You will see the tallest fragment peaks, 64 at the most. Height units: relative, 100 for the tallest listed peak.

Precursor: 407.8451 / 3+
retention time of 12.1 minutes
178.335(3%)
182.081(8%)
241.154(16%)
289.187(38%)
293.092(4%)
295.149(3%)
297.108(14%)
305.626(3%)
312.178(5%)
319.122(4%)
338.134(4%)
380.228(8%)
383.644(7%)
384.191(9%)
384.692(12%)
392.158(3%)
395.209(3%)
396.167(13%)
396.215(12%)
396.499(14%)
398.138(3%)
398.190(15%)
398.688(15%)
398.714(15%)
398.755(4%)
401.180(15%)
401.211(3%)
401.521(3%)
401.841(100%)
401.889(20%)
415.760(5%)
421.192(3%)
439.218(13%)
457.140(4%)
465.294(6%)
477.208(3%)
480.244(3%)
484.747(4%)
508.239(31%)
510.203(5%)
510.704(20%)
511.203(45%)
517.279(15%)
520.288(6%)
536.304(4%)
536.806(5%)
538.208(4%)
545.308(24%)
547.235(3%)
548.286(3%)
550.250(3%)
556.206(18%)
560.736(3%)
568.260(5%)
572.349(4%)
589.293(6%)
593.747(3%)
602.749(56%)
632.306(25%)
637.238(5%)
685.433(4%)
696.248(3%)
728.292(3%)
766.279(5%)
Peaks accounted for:
- b5-NH3++, 319.122
- b6-NH3++, 383.644
- b6++, 392.158
- parent-H2O+++, 401.841
- y6++, 421.192
- y3, 439.218
- b4-NH3, 477.208
- b8++, 538.208
- y8++, 547.235
- y4-H2O, 550.250
- y4, 568.260
- b5-NH3, 637.238
- y5, 728.292
- b6-NH3, 766.279
Suggested sequence: QDHLC(+57.02)EYEK
Confidence: secure, 99%
Mods: carbamidomethylation on C5; Molecular formula: C51H76N14O19S; Explained intensity: 22%; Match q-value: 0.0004; Protein match: Probable uridylyltransferase SAV2171 (SAV2171, Q99S95); Position in protein: 12-20; Protein's organism: Staphylococcus aureus; Measured neutral mass: 1220.513 Da

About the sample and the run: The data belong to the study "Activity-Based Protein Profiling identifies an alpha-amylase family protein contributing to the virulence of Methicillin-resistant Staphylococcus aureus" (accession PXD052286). The sample was obtained from Staphylococcus aureus. Recorded for this sample: strain: USA300 JE2; material: cells; medium: tryptic soy agar with 100 mM MgCl2; time: 24 h growth; extract: streptavidin enrichment of probe-labelled proteins. Protein cleavage by trypsin. Data were collected with CID fragmentation on LTQ Orbitrap.